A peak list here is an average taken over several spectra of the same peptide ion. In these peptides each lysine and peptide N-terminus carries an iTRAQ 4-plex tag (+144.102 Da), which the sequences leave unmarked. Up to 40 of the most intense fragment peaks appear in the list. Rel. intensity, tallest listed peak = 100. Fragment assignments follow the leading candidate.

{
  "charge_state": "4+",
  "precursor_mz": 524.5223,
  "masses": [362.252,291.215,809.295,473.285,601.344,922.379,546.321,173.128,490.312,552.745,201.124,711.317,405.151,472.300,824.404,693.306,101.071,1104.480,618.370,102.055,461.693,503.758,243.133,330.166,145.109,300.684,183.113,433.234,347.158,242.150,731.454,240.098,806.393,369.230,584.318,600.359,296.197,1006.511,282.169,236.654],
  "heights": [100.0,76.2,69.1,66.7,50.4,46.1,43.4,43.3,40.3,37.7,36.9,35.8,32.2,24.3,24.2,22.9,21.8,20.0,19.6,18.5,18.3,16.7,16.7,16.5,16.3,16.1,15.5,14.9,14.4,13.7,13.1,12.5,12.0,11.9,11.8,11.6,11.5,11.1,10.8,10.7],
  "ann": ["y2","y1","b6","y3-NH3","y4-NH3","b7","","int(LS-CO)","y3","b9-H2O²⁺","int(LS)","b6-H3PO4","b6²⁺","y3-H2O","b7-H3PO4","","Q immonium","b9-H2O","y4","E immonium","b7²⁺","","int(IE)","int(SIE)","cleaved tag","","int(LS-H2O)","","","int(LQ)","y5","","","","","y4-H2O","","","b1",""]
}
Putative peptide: HSS[+79.9663]TGDLLSIELQQAK (possible) or HS[+79.9663]STGDLLSIELQQAK (unlikely) or HSST[+79.9663]GDLLSIELQQAK (unlikely)
Same sequence; the site is what is uncertain.
Protein: Roquin-2 (Rc3h2, P0C090)
Organism: Mus musculus

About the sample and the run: The specimen is from Mus musculus. How were the ions fragmented? By HCD.